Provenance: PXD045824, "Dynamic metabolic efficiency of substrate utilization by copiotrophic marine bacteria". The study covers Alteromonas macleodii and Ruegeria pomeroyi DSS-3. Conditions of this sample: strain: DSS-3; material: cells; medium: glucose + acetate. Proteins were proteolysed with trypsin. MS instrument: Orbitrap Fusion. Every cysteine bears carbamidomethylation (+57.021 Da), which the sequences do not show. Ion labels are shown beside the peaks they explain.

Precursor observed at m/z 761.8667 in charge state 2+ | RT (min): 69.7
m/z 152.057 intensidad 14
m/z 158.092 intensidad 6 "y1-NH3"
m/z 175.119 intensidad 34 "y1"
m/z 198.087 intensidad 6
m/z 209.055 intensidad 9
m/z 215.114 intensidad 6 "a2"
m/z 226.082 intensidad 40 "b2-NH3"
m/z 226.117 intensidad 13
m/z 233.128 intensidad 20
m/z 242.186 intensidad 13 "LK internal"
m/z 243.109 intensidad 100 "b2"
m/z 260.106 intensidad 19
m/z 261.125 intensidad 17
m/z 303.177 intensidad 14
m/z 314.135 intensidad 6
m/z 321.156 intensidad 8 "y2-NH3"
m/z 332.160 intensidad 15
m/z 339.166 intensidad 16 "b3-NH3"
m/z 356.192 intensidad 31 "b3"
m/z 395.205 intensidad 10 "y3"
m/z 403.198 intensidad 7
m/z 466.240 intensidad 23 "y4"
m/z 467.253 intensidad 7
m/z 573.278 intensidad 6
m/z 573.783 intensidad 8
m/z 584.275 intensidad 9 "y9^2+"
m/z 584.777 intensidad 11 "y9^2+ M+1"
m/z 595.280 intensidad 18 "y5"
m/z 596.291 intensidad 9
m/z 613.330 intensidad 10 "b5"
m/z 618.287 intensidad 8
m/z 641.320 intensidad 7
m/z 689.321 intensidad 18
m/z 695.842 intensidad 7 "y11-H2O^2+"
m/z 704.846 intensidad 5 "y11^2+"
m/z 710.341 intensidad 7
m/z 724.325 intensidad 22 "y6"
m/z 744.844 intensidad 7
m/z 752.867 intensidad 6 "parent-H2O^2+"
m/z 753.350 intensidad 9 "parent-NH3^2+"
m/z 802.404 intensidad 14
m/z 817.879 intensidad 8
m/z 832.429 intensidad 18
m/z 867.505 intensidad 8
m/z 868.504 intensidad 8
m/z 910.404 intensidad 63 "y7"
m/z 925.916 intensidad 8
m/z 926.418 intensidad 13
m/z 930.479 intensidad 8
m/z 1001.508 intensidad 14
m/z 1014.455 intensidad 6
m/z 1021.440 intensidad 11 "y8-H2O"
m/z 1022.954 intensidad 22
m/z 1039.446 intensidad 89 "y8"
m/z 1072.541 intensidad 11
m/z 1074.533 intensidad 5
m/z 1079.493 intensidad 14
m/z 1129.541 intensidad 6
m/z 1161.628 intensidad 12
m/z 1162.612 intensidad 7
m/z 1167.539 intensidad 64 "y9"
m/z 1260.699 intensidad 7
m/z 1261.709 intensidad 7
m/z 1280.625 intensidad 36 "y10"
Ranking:
#1 NQLKEWEEAGYR [confident]
Elemental formula: C67H99N19O22 | Theoretical neutral mass: 1521.7212 Da | Precursor error: -1.5 ppm | From protein: Formate--tetrahydrofolate ligase (fhs1, Q5LNV0) | Measured neutral mass: 1521.719 Da
Probable co-eluting peptide: STPYAAQLAAEDAGR [z=2] - y3 303.18, y6 618.29, y7 689.32, y8 802.40, y11 1072.54